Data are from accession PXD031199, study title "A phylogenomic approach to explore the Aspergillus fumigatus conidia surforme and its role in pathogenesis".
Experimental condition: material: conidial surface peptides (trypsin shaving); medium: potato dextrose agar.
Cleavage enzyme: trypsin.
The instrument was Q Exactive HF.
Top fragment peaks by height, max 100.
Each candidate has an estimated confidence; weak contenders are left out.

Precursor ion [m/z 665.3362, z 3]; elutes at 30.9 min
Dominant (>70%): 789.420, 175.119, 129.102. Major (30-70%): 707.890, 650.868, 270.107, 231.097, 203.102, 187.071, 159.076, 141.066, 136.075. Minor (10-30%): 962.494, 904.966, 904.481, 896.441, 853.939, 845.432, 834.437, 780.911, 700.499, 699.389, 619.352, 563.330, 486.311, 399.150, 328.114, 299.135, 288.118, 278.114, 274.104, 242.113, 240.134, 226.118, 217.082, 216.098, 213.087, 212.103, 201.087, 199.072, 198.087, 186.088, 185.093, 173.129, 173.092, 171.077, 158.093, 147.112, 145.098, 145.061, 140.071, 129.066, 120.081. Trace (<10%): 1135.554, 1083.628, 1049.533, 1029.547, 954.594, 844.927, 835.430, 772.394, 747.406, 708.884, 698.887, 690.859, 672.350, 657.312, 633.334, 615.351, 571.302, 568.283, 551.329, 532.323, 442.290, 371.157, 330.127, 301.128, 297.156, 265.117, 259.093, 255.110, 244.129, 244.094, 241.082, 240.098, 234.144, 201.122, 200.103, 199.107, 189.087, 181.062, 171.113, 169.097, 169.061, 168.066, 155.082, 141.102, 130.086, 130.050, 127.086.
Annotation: 175.119: y1 +R, 700.499: y5, 486.311: y8^2+ +AAE, 615.351: y10^2+ +EE, 650.868: y11^2+ +A, 707.890: y12^2+ +N, 789.420: y13^2+ +Y, 853.939: y14^2+ +E, 904.481: y15^2+ +T, 187.071: b2 +AD, 288.118: b3 +T, 158.093: y1-NH3, 442.290: y3-NH3, 954.594: y8-NH3, 1083.628: y9-NH3, 698.887: y12-H2O^2+, 780.911: y13-NH3^2+, 844.927: y14-H2O^2+, 845.432: y14-NH3^2+, 169.061: b2-H2O, 270.107: b3-H2O, 399.150: b4-H2O, 159.076: a2, 330.127: int. AEE, 136.075: imm. Y
Peptide call: ADTEYNAEEAAEIKKRR
ID confidence: 99%
Alternative assignments: none close
PTMs: none
Elemental formula: C83H136N26O31
Calculated monoisotopic mass: 1992.9865 Da
Precursor mass error: +0.1 ppm
Intensity explained: 37%
Cleavages seen: 9 of 16
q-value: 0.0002
Order not shown by the fragments: A1-D2, A10-E12, I13-R16